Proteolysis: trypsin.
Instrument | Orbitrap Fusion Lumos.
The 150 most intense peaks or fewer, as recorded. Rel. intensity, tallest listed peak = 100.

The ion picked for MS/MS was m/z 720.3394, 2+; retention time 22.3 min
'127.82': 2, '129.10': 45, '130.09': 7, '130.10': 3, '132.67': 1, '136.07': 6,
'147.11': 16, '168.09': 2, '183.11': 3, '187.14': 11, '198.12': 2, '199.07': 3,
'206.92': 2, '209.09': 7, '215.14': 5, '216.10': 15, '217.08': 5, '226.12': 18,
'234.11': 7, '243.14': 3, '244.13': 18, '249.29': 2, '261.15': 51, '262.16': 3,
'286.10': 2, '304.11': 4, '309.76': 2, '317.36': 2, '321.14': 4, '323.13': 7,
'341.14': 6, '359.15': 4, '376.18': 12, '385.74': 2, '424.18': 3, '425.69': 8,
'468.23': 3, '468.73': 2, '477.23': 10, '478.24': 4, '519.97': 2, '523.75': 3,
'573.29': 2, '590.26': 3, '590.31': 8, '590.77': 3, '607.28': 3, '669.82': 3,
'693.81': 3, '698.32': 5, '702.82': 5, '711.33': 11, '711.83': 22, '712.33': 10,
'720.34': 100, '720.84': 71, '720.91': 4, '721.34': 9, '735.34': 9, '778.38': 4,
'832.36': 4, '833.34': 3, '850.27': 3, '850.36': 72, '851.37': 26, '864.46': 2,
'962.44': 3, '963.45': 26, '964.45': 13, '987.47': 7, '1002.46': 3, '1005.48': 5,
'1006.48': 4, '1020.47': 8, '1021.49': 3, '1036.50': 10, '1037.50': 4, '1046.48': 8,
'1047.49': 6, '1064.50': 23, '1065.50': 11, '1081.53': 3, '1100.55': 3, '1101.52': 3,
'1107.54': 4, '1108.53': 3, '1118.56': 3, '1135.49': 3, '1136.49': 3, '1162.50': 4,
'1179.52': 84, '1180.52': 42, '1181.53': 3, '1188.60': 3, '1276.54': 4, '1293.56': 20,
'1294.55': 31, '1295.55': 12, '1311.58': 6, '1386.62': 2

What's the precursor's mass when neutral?
First m/z − 1.00728, then × 2: 1438.664 Da.

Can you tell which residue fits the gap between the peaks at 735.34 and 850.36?
The two peaks differ by 115.02; this matches aspartate (D), residue mass 115.03.

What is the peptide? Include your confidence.
TGYREQDLTDNK
Conf.: 99%
Next best: none close

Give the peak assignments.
{"720.34": "parent(2+)", "1179.52": "b10", "850.36": "b7", "720.84": "parent(2+)+i", "261.15": "y2", "129.10": "y1-H2O", "1180.52": "b10+i", "963.45": "b8", "851.37": "b7+i", "1064.50": "b9", "711.83": "parent-NH3(2+)", "1293.56": "b11", "244.13": "y2-NH3", "147.11": "y1", "964.45": "b8+i", "376.18": "y3", "187.14": "LT-CO internal", "711.33": "parent-H2O(2+)", "1065.50": "b9+i", "477.23": "y4", "1036.50": "a9", "712.33": "parent-NH3(2+)+i", "735.34": "b6", "721.34": "parent(2+)+2i", "590.31": "y5", "425.69": "b7(2+)", "1046.48": "b9-H2O", "130.09": "y1-NH3", "1047.49": "b9-H2O+i", "136.07": "imm. Y", "217.08": "TD internal", "215.14": "LT internal", "1162.50": "b10-NH3", "478.24": "b4", "1276.54": "b11-NH3", "1037.50": "a9+i", "832.36": "b7-H2O", "359.15": "y3-NH3", "262.16": "y2+i", "243.14": "y2-H2O", "523.75": "b9-H2O(2+)", "590.77": "b10(2+)+i", "607.28": "b5", "962.44": "y8", "1181.53": "b10+2i", "590.26": "b10(2+)", "669.82": "y11(2+)", "199.07": "TD-H2O internal", "1101.52": "y9-NH3", "130.10": "y1-H2O+i", "833.34": "b7-NH3", "573.29": "y5-NH3"}

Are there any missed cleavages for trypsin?
Number missed: 1, directly after R4.

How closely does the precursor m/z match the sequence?
The deviation from the calculated m/z of 720.3417 is -3.2 ppm.

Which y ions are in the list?
y1, y2, y3, y4, y5, y8 and y11.